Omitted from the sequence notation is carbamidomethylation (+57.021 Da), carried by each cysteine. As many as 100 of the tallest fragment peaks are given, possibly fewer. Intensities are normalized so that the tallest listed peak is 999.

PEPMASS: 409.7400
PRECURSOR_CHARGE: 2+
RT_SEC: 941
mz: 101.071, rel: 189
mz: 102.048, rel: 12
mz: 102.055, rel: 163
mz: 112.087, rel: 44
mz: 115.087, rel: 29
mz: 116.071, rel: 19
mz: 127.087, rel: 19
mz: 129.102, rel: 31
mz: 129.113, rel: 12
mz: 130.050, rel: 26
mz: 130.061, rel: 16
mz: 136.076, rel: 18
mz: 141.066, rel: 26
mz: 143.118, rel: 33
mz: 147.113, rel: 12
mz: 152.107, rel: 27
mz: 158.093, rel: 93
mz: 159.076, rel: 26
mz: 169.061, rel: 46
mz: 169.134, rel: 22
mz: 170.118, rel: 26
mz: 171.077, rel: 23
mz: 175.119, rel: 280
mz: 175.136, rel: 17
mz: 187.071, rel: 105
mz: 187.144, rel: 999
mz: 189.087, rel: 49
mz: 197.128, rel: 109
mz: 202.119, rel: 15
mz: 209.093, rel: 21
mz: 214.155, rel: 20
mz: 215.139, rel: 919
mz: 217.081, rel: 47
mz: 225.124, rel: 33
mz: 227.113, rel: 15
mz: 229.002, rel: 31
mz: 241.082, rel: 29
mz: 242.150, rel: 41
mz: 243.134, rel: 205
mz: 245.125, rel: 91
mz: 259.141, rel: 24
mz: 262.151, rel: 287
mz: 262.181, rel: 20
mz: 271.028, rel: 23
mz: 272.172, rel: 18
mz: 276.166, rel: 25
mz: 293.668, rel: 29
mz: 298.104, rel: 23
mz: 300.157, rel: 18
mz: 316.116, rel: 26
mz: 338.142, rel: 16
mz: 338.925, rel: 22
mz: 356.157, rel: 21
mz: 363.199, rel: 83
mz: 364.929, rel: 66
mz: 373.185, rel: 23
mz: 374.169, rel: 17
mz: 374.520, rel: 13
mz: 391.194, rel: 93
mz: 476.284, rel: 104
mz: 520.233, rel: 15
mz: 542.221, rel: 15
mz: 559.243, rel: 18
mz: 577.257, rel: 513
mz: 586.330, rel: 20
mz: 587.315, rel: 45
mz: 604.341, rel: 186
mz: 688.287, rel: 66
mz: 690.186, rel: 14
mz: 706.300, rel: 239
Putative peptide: TIQSLTR
P(correct): 35%
Alternatives: TLQLSTR (prob. 25%)
The evidence is split between these peptides.
Ions assigned for the leading candidate: 101.071 [Imm-Q], 112.087 [Imm-R-NH3], 129.113 [Imm-R], 158.093 [y1-NH3], 175.119 [y1], 187.144 [a2], 197.128 [b2-H2O], 214.155 [int IQ-CO], 215.139 [b2], 242.150 [int IQ], 259.141 [y2-NH3], 276.166 [y2], 293.668 [y5-H2O(2+)], 476.284 [y4], 586.330 [y5-H2O], 587.315 [y5-NH3], 604.341 [y5]

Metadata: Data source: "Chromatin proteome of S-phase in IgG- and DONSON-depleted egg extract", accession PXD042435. Organism of origin: Xenopus laevis. The sample: material: egg extract replicating chromatin; fraction: band 05. The proteins were cleaved with trypsin. Acquired on Orbitrap Fusion Lumos.